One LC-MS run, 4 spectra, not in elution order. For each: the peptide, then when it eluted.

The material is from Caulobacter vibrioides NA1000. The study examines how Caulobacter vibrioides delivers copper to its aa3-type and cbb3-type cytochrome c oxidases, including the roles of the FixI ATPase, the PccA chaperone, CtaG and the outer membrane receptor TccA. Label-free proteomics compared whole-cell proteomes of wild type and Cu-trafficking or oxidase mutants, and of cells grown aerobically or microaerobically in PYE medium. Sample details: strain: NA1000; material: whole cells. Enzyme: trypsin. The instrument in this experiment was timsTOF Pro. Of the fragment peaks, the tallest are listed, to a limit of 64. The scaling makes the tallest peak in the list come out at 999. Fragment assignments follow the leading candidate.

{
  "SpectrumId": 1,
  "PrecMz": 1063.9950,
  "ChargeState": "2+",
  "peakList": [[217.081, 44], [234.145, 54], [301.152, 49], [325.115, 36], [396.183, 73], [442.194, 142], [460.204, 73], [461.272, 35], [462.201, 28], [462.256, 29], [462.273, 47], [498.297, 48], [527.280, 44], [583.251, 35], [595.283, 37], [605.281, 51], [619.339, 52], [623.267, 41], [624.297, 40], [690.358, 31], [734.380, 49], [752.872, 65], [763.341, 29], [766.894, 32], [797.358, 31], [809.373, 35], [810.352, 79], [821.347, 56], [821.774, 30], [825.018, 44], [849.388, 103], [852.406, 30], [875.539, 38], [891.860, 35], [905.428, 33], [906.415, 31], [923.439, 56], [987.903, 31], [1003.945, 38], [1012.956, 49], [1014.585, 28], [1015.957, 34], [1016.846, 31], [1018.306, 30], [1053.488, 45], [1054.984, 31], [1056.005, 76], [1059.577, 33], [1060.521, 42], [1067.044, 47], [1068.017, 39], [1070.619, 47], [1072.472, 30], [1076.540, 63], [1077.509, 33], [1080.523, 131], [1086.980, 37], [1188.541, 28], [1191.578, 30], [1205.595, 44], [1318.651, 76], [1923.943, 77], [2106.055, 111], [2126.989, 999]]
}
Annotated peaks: 234.145 [y2 +SK], 461.272 [y4 +NL], 619.339 [y6 +SA], 849.388 [y8 +N(deam)D], 1077.509 [y10 +DL], 1318.651 [y12 +IQ], 752.872 [y13^2 +W], 217.081 [b2 +ES], 460.204 [b5 +GSV], 623.267 [b6 +Y], 1188.541 [y11-NH3], 442.194 [b5-H2O], 1054.984 [p-H2O^2], 2126.989 [p]
Interpretation: ESGSVYWIQDLN(deam)DSANLSK - high
Eluted at 40.1 min

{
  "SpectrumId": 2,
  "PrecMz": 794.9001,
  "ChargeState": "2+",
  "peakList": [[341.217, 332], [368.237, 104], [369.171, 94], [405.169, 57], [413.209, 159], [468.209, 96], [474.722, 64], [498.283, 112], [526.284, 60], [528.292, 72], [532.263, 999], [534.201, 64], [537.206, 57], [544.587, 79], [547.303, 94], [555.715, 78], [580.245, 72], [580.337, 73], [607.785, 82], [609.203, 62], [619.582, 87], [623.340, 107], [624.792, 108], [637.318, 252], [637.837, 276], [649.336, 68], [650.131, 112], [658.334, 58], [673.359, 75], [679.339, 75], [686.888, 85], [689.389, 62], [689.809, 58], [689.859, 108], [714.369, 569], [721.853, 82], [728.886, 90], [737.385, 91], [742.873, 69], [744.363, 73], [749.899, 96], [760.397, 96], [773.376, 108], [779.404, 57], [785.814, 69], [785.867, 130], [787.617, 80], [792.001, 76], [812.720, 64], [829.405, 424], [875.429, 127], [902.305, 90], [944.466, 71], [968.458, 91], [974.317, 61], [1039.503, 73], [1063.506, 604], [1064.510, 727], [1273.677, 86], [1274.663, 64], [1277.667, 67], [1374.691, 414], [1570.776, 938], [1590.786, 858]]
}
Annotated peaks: 341.217 [y3 +PPK], 714.369 [y6 +GC(cam)R], 829.405 [y7 +N(deam)], 1063.506 [y9 +PH], 532.263 [y9^2], 637.318 [y11^2 +PI], 1374.691 [y12 +T], 737.385 [y13^2 +V], 413.209 [b4], 526.284 [b5 +I], 623.340 [b6 +P], 760.397 [b7 +H], 875.429 [b8 +N(deam)], 624.792 [b11^2 +GC(cam)R], 721.853 [b13^2 +PP], 679.339 [y12-NH3^2], 1064.510 [y9+i]
Interpretation: DVTPIPHN(deam)GC(cam)RPPK - high
Eluted at 21.3 min

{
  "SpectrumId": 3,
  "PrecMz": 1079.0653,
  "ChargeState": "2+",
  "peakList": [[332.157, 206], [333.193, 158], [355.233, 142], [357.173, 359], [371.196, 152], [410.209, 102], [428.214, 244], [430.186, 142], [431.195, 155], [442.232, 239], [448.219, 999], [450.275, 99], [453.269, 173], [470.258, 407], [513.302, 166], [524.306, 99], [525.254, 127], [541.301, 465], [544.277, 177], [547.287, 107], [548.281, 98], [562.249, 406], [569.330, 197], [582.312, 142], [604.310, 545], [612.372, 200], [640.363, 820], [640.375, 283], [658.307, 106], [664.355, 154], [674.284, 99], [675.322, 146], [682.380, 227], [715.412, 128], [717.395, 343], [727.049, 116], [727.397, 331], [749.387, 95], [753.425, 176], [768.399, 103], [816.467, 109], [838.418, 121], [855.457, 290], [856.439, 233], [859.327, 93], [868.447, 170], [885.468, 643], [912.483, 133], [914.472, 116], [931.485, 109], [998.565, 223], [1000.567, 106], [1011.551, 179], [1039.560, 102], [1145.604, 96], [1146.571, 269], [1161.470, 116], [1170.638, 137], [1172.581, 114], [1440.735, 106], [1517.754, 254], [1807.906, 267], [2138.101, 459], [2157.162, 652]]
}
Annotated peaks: 333.193 [y2 +WK], 448.219 [y3 +D], 547.287 [y4 +V], 604.310 [y5 +G], 717.395 [y6 +L], 816.467 [y7 +V], 931.485 [y8 +N(deam)], 1146.571 [y10 +SQ], 1517.754 [y14], 357.173 [b4], 428.214 [b5 +A], 541.301 [b6 +L], 640.363 [b7 +V], 727.397 [b8 +S], 855.457 [b9 +Q], 912.483 [b10 +G], 1011.551 [b11 +V], 1440.735 [b15], 431.195 [y3-NH3], 914.472 [y8-NH3], 856.439 [y16-H2O^2], 410.209 [b5-H2O], 838.418 [b9-NH3], 1807.906 [b19-NH3], 513.302 [a6], 612.372 [a7], 371.196 [internal ADAL]
Interpretation: AVADALVSQGVSQN(deam)VLGVDWK - fairly high
Eluted at 43.2 min

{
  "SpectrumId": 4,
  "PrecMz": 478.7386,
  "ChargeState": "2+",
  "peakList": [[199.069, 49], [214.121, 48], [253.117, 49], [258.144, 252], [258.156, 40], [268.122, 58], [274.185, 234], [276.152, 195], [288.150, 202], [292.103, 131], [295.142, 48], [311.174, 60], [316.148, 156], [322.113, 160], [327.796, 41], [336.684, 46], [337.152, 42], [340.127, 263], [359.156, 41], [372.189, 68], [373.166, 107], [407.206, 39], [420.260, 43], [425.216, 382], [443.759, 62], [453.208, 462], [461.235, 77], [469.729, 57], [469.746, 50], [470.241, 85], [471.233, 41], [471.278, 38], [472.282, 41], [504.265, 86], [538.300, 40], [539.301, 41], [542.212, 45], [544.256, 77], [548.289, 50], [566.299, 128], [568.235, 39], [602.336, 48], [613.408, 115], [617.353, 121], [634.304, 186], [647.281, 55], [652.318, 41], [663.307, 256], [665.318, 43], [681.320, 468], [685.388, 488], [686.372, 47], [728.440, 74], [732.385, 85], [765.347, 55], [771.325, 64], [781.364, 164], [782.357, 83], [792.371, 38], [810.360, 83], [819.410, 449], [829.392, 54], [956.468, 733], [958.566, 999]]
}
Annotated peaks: 276.152 [y2 +Q(deam)K], 504.265 [y4 +ID], 617.353 [y5 +I], 732.385 [y6 +D], 819.410 [y7 +S], 340.127 [b3 +HSD], 453.208 [b4 +I], 566.299 [b5 +I], 681.320 [b6 +D], 810.360 [b7 +Q(deam)], 258.144 [y2-H2O], 373.166 [y3-H2O], 322.113 [b3-H2O], 548.289 [b5-H2O], 663.307 [b6-H2O], 425.216 [a4], 538.300 [a5], 469.729 [p-H2O^2], 956.468 [p], 316.148 [internal SDI]
Interpretation: HSDIIDQ(deam)K - high
Eluted at 15.9 min